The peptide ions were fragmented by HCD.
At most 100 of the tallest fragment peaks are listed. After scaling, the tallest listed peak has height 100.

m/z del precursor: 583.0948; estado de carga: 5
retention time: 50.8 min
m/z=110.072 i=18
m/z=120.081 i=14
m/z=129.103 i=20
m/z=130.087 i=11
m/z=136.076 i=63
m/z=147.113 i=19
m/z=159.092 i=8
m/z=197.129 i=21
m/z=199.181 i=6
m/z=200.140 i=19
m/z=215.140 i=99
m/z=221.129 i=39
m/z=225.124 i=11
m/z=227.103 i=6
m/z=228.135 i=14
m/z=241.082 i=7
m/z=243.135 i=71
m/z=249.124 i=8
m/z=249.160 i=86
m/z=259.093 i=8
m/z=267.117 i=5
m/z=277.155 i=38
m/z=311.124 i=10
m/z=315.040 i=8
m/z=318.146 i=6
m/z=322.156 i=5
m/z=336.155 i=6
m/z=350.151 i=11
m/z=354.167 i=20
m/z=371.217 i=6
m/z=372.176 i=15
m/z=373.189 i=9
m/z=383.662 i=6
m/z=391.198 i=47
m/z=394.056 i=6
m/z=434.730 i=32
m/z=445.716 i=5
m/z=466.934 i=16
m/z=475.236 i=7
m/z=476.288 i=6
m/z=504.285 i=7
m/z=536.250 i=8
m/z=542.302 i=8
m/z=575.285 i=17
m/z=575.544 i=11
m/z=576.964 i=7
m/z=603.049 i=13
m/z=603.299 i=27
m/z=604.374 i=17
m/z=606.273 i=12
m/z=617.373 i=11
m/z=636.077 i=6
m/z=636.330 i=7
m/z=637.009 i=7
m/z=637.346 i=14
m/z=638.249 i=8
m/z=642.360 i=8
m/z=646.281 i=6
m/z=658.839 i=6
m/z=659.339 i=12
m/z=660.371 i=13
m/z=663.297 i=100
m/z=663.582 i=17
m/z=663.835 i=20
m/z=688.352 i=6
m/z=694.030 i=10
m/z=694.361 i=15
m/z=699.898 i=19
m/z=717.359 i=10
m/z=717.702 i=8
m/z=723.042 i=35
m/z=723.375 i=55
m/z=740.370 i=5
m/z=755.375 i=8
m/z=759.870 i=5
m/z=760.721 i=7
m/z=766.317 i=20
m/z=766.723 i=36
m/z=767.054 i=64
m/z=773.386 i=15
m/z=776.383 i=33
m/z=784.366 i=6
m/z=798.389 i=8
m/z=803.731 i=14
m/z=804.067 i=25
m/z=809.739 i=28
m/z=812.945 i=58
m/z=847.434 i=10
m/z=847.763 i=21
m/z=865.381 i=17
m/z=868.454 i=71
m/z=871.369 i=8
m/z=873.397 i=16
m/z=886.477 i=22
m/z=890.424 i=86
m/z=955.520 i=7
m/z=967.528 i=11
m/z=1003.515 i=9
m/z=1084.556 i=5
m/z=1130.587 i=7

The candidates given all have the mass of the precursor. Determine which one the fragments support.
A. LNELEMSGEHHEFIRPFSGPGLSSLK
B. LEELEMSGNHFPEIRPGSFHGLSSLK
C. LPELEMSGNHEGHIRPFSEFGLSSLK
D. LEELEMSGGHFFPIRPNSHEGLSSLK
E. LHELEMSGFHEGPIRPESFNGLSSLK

Chosen: B (LEELEMSGNHFPEIRPGSFHGLSSLK). Matching b and y ions: 5 for A, 16 for B, 3 for C, 9 for D and 2 for E.

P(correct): 0.99
Marked peaks: 147.113 = y1; 604.374 = y6; 371.217 = y7(2+); 699.898 = y13(2+); 466.934 = y13(3+); 812.945 = y15(2+); 542.302 = y15(3+); 886.477 = y16(2+); 637.009 = y17(3+); 694.030 = y19(3+); 723.042 = y20(3+); 766.723 = y21(3+); 809.739 = y22(3+); 847.434 = y23(3+); 243.135 = b2; 372.176 = b3; 129.103 = y1-H2O; 130.087 = y1-NH3; 1003.515 = y18-NH3(2+); 225.124 = b2-H2O; 354.167 = b3-H2O; 215.140 = a2; 110.072 = immonium H; 120.081 = immonium F; 637.346 = y17(3+) iso1; 694.361 = y19(3+) iso1; 723.375 = y20(3+) iso1; 767.054 = y21(3+) iso1; 847.763 = y23(3+) iso1